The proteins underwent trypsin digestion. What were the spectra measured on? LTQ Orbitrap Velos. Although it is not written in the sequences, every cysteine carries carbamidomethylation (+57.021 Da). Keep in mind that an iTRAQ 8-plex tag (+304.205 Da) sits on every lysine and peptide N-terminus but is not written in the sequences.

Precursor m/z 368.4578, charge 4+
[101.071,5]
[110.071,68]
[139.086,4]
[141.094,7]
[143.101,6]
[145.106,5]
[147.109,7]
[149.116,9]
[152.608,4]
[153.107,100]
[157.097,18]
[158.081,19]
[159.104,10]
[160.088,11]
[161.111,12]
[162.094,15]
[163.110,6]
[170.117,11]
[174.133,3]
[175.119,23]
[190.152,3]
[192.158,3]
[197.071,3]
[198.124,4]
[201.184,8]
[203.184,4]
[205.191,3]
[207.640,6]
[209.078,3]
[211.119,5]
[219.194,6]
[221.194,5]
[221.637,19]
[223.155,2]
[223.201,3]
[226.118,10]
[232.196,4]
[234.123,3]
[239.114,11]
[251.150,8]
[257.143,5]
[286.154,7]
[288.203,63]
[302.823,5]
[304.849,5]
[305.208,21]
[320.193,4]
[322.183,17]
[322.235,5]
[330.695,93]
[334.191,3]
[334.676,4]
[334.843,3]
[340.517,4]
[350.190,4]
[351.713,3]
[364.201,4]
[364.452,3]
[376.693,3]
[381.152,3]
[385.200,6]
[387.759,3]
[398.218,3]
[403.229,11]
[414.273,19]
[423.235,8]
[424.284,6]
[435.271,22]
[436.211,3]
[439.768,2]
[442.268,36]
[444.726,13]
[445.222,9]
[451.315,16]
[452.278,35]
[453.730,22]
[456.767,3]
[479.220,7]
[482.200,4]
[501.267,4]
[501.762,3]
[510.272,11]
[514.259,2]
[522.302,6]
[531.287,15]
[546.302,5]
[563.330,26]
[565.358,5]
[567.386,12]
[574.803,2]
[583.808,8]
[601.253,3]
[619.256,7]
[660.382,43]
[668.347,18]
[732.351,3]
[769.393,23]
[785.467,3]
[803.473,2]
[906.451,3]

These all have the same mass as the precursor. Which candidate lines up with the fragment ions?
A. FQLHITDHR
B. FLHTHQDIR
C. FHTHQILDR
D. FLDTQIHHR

B

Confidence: 0.99
Assignments: immonium Q 101.07 | immonium H 110.07 | y1 175.12 | y4-H2O²⁺ 257.14 | y2 288.20 | y7³⁺ 302.82 | y5²⁺ 334.68 | y8³⁺ 340.52 | b3²⁺ 351.71 | precursor-NH3⁴⁺ 364.20 | precursor-NH3⁴⁺ isotope 364.45 | internal HQD 381.15 | y6²⁺ 385.20 | y3 403.23 | a1 424.28 | y7-H2O²⁺ 444.73 | y7-NH3²⁺ 445.22 | b1 452.28 | y7²⁺ 453.73 | internal THQD 482.20 | y8-H2O²⁺ 501.27 | y8-NH3²⁺ 501.76 | y8²⁺ 510.27 | y4-NH3 514.26 | y4 531.29 | b2 565.36 | y5 668.35 | y6 769.39 | b4-H2O 785.47 | b4 803.47 | y7 906.45